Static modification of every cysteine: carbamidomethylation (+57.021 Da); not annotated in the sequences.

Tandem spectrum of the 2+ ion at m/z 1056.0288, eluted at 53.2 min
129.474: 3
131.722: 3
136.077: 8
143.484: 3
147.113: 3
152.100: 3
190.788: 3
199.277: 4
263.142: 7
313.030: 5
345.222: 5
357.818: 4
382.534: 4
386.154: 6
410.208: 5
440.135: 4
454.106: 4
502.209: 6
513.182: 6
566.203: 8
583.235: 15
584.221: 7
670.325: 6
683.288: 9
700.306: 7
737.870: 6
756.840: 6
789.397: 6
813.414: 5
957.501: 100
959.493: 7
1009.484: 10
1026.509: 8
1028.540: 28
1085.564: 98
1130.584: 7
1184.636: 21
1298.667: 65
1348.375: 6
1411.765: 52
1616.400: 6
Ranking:
* (+42.01)-NCNVAVINVGAPAAGMNAAVR, 90%
Chemical formula: C87H147N29O28S2
Precursor mass error: +0.9 ppm
Intensity explained: 77%
Cleavages seen: 8 of 20
Protein: ATP-dependent 6-phosphofructokinase, platelet type (PFKP, Q01813)
Position in protein: 410-430
Order not fixed by the main ion series: N1-V6, P12-A13, A14-A18, A19-R21
Fragment assignments:
345.222  y3
513.182  b4-NH3
583.235  b5-H2O
584.221  b5-NH3
683.288  b6-NH3
700.306  b6
789.397  y8
957.501  y10
1009.484  b9-NH3
1026.509  b9
1028.540  y11
1085.564  y12
1184.636  y13
1298.667  y14
1411.765  y15

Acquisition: Sample from Homo sapiens. Fragmentation method: HCD.